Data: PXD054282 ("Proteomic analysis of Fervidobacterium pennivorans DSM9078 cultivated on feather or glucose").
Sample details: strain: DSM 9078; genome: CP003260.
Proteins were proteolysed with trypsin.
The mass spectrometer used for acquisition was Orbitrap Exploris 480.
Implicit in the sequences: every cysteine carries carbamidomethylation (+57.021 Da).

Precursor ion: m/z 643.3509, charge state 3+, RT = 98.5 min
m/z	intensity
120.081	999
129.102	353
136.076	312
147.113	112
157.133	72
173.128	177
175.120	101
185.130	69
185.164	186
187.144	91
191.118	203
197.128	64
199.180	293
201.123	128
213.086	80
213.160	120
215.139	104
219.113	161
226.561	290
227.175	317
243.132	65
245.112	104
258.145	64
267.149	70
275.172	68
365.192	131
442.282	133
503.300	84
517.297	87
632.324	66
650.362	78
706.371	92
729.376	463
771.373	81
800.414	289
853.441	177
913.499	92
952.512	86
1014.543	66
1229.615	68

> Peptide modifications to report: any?
None to report.

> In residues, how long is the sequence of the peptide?
18 residues in total.

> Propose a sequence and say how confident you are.
  LLIVTDAGMTIAPDLEQK | 0.99

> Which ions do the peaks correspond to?
129.102 is y1-H2O, 147.113 is y1, 199.180 is a2, 227.175 is b2, 258.145 is y2-NH3, 275.172 is y2, 365.192 is y6++, 517.297 is y4, 632.324 is y5, 729.376 is y6, 800.414 is y7, 913.499 is y8, 1014.543 is y9

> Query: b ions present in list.
b2.

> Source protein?
Phosphotransacetylase (Ferpe_0345, H9UAE3), residues 132 to 149.